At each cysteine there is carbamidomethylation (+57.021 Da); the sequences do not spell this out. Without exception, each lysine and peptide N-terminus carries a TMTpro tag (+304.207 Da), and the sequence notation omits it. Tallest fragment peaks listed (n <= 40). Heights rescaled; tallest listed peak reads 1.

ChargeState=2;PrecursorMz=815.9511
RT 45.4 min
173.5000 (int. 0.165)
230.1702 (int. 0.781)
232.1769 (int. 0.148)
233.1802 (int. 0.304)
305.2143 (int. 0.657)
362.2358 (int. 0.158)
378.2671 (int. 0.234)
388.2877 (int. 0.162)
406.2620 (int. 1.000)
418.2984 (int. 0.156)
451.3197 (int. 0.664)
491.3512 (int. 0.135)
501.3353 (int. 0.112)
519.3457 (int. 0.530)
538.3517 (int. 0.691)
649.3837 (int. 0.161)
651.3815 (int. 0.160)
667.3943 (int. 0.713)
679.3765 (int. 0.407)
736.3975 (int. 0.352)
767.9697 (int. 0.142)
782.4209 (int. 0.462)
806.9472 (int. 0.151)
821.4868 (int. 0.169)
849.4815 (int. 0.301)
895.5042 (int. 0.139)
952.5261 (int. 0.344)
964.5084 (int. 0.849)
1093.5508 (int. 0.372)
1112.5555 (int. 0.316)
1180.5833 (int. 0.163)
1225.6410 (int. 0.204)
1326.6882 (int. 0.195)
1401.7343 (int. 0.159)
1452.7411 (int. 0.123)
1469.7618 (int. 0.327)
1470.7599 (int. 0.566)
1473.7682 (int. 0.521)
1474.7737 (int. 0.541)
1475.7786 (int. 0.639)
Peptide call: TLCGLDESK
Match probability: 99%
Mods: only the fixed ones | Molecular formula: C57[13C]14H121N13[15N]4O23S | Matched intensity: 65% | Protein match: Lon protease homolog, mitochondrial (Lonp1, Q924S5) | Taxon: Rattus norvegicus | Observed mass: 1629.888 Da | Order not shown by the fragments: none
Interpreted peaks: y1 at 451.32; y2 at 538.35; y3 at 667.39; y4 at 782.42; y5 at 895.50; y6 at 952.53; y7 at 1112.56; y8 at 1225.64; b1 at 406.26; b2 at 519.35; b3 at 679.38; b4 at 736.40; b5 at 849.48; b6 at 964.51; b7 at 1093.55; b8 at 1180.58; y3-H2O at 649.38; b2-H2O at 501.34; a1 at 378.27; a2 at 491.35; a3 at 651.38; a5 at 821.49; precursor-H2O^2+ at 806.95; whole tag at 305.21

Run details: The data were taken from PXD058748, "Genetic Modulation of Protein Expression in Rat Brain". The sample was taken from Rattus norvegicus. Conditions of this sample: material: whole brain. Peptides were generated by digestion with trypsin. Spectra were acquired by HCD fragmentation; the instrument was Orbitrap Fusion.